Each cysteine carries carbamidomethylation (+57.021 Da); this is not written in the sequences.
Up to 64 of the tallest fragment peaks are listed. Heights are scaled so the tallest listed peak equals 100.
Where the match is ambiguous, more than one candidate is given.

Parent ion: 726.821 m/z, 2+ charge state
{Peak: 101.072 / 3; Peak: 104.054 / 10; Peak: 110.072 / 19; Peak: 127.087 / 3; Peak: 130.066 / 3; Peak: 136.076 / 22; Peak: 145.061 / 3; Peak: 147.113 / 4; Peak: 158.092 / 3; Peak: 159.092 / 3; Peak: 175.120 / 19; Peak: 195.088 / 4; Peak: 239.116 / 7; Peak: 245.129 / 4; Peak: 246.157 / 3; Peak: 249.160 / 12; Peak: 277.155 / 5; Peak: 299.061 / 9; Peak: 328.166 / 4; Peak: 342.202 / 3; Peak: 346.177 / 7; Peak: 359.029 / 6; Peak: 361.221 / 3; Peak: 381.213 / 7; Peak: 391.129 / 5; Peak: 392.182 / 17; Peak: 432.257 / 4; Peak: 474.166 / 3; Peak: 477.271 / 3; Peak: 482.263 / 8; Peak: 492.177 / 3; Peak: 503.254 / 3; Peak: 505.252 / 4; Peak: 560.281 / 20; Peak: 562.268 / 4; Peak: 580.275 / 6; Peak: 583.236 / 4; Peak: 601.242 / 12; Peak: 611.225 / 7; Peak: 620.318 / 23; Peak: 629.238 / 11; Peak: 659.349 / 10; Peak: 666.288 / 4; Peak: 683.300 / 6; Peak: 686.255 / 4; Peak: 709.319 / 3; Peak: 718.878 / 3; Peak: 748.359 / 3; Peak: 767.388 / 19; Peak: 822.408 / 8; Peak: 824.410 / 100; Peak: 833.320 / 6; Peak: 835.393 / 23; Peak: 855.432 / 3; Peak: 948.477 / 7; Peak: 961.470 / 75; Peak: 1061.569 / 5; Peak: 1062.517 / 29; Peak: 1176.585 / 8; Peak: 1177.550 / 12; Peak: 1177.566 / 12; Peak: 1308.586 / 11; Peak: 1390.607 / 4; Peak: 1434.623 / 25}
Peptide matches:
1. SGMDTHGFGMASVR	confident
Mods: none
Matched intensity: 58%
Backbone bonds with an ion: 10 of 13
Source protein: 2-amino-3-ketobutyrate coenzyme A ligase (kbl, A0A7H8UBI7)
Precursor neutral mass: 1451.627 Da
What each peak is:
824.410 → y8
961.470 → y9
1062.517 → y10
620.318 → y6
110.072 → imm H
175.120 → y1
767.388 → y7
1177.550 → y11
601.242 → a6
1308.586 → y12
629.238 → b6
104.054 → imm M
611.225 → b6-H2O
239.116 → int(TH)
833.320 → b8
580.275 → y11-H2O(2+)
391.129 → b4
686.255 → b7
432.257 → y4
195.088 → int(HG)
474.166 → b5-H2O
492.177 → b5
361.221 → y3
158.092 → y1-NH3
145.061 → b2

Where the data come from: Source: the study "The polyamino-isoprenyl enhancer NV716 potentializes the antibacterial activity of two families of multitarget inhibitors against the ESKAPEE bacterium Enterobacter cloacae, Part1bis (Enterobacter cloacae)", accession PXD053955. The sample was taken from Enterobacter cloacae. Sample conditions: strain: ATCC 23355; material: cell lysate; extract: streptavidin enrichment of click-labelled proteins. The protease used was trypsin. MS instrument: Q Exactive Plus. Multiply charged fragments may be listed at their singly charged m/z, since the data were charge-deconvoluted.